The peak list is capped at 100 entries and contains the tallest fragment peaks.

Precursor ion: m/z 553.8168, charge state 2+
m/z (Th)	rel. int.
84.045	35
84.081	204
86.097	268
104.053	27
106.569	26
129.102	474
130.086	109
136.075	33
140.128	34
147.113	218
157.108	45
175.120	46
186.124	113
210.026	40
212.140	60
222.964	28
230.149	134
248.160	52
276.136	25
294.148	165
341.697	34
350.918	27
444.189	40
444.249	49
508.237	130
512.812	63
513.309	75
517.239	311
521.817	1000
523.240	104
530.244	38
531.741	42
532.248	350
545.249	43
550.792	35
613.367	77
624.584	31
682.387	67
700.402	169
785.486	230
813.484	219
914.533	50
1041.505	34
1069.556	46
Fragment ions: y1 +K at 147.113 | y2 +M[Oxidation] at 294.148 | b5 at 613.367 | b6 +S at 700.402 | b7 +I at 813.484 | y1-H2O at 129.102 | y1-NH3 at 130.086 | y2-CH4SO at 230.149 | y2-H2O at 276.136 | b6-H2O at 682.387 | b6-H2O(2+) at 341.697 | a7 at 785.486 | prec-CH4SO(2+) at 521.817 | immonium E-H2O at 84.045 | immonium K-NH3 at 84.081 | immonium L/I at 86.097 | immonium M at 104.053
Leading candidate: RTIIESIM[Oxidation]K
Certainty: secure, 99%
PTMs: oxidation on M8; Monoisotopic mass: 1105.6165 Da; Error: +2.3 ppm; Cleavages seen: 4 of 8; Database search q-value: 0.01; Measured neutral mass: 1105.619 Da; Stretches of unproven order: R1-E5

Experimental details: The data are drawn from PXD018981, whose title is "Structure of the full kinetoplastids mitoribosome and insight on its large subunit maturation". Species listed for the study: Leishmania tarentolae and Trypanosoma cruzi cruzi. Protease for the digest: trypsin. Acquired on Q Exactive.